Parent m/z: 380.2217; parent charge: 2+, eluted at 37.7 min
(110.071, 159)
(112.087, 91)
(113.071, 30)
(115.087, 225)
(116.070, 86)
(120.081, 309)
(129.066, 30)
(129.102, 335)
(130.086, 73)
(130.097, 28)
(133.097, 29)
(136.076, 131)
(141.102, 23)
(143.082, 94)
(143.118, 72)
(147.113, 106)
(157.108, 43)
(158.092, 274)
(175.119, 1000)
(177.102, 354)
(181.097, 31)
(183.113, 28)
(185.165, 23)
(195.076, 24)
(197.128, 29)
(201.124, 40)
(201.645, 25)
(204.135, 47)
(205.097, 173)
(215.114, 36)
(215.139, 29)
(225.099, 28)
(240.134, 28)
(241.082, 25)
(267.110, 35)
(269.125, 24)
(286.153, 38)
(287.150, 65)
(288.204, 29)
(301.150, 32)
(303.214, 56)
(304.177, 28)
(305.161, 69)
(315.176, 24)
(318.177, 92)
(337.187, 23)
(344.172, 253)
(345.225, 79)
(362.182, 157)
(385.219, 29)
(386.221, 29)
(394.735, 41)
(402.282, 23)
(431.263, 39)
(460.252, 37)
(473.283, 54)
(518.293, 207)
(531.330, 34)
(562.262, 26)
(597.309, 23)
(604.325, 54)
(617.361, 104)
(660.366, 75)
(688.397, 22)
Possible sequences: {"AAVSLNGK": "confident, 99%"}
PTMs: none | Elemental formula: C32H58N10O11 | Calculated monoisotopic mass: 758.4287 Da | Precursor error: +0.3 ppm | Bond coverage: 7 of 7 | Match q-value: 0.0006 | Observed mass: 758.429 Da | Order not shown by the fragments: none
Explained peaks:
(110.071, 159) (?)
(112.087, 91) (?)
(113.071, 30) (?)
(115.087, 225) (a2)
(116.070, 86) (?)
(120.081, 309) (?)
(129.066, 30) (?)
(129.102, 335) (y1-18)
(130.086, 73) (y1-17)
(130.097, 28) (?)
(133.097, 29) (?)
(136.076, 131) (?)
(141.102, 23) (?)
(143.082, 94) (b2)
(143.118, 72) (?)
(147.113, 106) (y1)
(157.108, 43) (?)
(158.092, 274) (?)
(175.119, 1000) (?)
(177.102, 354) (?)
(181.097, 31) (?)
(183.113, 28) (?)
(185.165, 23) (?)
(195.076, 24) (?)
(197.128, 29) (?)
(201.124, 40) (?)
(201.645, 25) (?)
(204.135, 47) (y2)
(205.097, 173) (?)
(215.114, 36) (?)
(215.139, 29) (?)
(225.099, 28) (?)
(240.134, 28) (?)
(241.082, 25) (?)
(267.110, 35) (?)
(269.125, 24) (?)
(286.153, 38) (?)
(287.150, 65) (?)
(288.204, 29) (?)
(301.150, 32) (y3-17)
(303.214, 56) (?)
(304.177, 28) (?)
(305.161, 69) (?)
(315.176, 24) (?)
(318.177, 92) (y3)
(337.187, 23) (?)
(344.172, 253) (?)
(345.225, 79) (?)
(362.182, 157) (?)
(385.219, 29) (?)
(386.221, 29) (?)
(394.735, 41) (?)
(402.282, 23) (?)
(431.263, 39) (y4)
(460.252, 37) (?)
(473.283, 54) (?)
(518.293, 207) (y5)
(531.330, 34) (?)
(562.262, 26) (?)
(597.309, 23) (?)
(604.325, 54) (?)
(617.361, 104) (y6)
(660.366, 75) (?)
(688.397, 22) (y7)

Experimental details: Peptides were produced with trypsin as the protease. The fragmentation method was HCD, and the measurements were made on Orbitrap Exploris 480.